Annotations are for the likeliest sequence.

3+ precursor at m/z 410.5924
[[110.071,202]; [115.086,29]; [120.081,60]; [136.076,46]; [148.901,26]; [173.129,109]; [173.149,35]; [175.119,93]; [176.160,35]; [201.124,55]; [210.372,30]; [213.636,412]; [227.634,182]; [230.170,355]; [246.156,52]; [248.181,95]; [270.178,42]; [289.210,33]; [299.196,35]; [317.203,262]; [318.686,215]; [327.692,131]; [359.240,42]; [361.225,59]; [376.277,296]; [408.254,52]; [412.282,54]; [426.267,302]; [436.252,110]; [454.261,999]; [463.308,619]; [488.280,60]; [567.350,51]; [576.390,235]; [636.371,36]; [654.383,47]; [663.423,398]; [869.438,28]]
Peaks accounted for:
immonium H	110.071
int. IS-28	173.129
int. IS	201.124
b2^2+	227.634
whole tag	230.170
a1	289.210
b1	317.203
b4-18^2+	318.686
b4^2+	327.692
y1	376.277
a2	426.267
b2-18	436.252
b2	454.261
y2	463.308
b3	567.350
y3	576.390
b4-18	636.371
b4	654.383
y4	663.423
What it could be: {"[TMT6plex]-SHISLSK[TMT6plex]": 0.99}
Modifications: a TMT 6/10/11-plex tag on the N-terminus and a TMT 6/10/11-plex tag on K7
Chemical formula: C49[13C]8H98N12[15N]2O15
Mass error: +0.7 ppm
Cleavages seen: 6 of 6
Termini: one end was not made by the enzyme
Stretches of unproven order: none

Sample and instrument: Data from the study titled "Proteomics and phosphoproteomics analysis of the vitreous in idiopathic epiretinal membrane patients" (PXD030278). The sample comes from Homo sapiens. The sample: material: vitreous humor. The enzyme used for digestion was trypsin. Instrument: Orbitrap Exploris 480 (fragmentation by HCD).